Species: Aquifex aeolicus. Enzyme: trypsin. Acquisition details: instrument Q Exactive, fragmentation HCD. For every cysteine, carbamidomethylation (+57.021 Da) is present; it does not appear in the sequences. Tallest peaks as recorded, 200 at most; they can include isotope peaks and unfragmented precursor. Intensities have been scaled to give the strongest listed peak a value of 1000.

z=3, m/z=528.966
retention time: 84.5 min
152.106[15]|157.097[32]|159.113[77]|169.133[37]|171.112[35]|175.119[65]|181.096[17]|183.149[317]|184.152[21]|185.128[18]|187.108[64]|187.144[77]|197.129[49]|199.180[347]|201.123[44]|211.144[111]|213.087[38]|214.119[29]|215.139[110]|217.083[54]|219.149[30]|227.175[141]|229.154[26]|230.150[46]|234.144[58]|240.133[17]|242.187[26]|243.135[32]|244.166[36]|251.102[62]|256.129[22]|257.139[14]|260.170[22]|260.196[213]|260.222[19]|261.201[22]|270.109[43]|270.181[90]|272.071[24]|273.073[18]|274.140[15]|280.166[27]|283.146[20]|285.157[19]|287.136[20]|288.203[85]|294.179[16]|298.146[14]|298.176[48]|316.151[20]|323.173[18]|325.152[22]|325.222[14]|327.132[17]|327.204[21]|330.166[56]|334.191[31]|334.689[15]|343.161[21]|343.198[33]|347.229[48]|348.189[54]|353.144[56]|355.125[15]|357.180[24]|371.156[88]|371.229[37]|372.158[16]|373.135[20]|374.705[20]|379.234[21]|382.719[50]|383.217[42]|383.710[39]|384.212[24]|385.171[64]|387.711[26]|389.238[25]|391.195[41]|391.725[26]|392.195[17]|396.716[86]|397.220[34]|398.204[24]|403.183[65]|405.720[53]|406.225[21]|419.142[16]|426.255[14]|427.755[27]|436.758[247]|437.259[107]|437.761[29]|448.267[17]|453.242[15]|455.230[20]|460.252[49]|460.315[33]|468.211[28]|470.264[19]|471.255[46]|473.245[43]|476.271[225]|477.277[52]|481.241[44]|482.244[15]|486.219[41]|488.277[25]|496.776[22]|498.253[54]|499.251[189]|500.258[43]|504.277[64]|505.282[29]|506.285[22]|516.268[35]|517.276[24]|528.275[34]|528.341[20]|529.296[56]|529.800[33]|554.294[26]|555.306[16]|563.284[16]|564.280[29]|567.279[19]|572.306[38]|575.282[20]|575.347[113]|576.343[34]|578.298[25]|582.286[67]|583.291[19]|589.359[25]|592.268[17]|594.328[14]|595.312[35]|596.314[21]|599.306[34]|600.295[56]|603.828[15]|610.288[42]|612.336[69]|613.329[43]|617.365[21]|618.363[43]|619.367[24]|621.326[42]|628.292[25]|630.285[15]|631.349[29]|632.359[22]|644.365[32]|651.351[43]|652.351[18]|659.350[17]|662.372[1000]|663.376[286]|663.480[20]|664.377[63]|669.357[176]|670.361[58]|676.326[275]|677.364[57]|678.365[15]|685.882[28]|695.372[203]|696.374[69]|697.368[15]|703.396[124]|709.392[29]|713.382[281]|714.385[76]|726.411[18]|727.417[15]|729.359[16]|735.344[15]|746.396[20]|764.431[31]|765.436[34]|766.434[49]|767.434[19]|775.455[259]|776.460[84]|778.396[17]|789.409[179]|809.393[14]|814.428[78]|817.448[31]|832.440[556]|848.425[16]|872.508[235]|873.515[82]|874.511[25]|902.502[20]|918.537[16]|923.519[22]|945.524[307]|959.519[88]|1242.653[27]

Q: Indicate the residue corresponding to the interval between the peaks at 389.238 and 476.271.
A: The gap amounts to 87.033; the matching residue is serine (S) at residue mass 87.032.

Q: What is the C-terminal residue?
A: K (lysine).

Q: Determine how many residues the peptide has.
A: 15 residues in total.

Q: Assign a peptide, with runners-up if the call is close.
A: LTKPDGTPISVSELK (0.99)

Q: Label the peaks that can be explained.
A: {"260.196": "y2+ +LK", "389.238": "y3+ +E", "476.271": "y4+ +S", "662.372": "y6+ +SV", "775.455": "y7+ +I", "872.508": "y8+ +P", "436.758": "y8++", "1242.653": "y12+", "685.882": "y13++ +K", "215.139": "b2+ +LT", "612.336": "b6+", "713.382": "b7+ +T", "405.720": "b8++ +P", "923.519": "b9+ +I", "242.187": "y2-H2O+", "371.229": "y3-H2O+", "644.365": "y6-H2O+", "323.173": "y6-NH3++", "427.755": "y8-H2O++", "677.364": "y13-NH3++", "197.129": "b2-H2O+", "325.222": "b3-H2O+", "594.328": "b6-H2O+", "595.312": "b6-NH3+", "695.372": "b7-H2O+", "348.189": "b7-H2O++", "396.716": "b8-H2O++", "496.776": "b10-H2O++", "187.144": "a2+", "256.129": "internal-GTP", "270.109": "internal-PDG", "274.140": "internal-SVS", "280.166": "internal-PIS-H2O", "298.176": "internal-PIS", "316.151": "internal-VSE", "327.204": "internal-TKP", "330.166": "internal-SEL", "371.156": "internal-PDGT", "398.204": "internal-KPDG", "403.183": "internal-SVSE", "468.211": "internal-PDGTP", "261.201": "y2+ iso1", "372.158": "internal-PDGT iso1", "397.220": "b8-H2O++ iso1", "406.225": "b8++ iso1", "437.259": "y8++ iso1", "437.761": "y8++ iso2", "477.277": "y4+ iso1", "596.314": "b6-NH3+ iso1", "663.376": "y6+ iso1", "664.377": "y6+ iso2", "696.374": "b7-H2O+ iso1", "714.385": "b7+ iso1", "776.460": "y7+ iso1", "873.515": "y8+ iso1", "874.511": "y8+ iso2"}

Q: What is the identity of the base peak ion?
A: The peak at m/z 662.372 is the ion y6+, which here means the last 6 residues (SVSELK), charge 1+.

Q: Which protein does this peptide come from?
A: 3-dehydroquinate synthase homolog (aq_1922, O67751), residues 290 to 304.

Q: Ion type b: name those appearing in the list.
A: b2, b6, b7, b8 and b9.

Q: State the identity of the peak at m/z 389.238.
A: It is y3+ at m/z 389.238: the last 3 residues (ELK), charge 1+.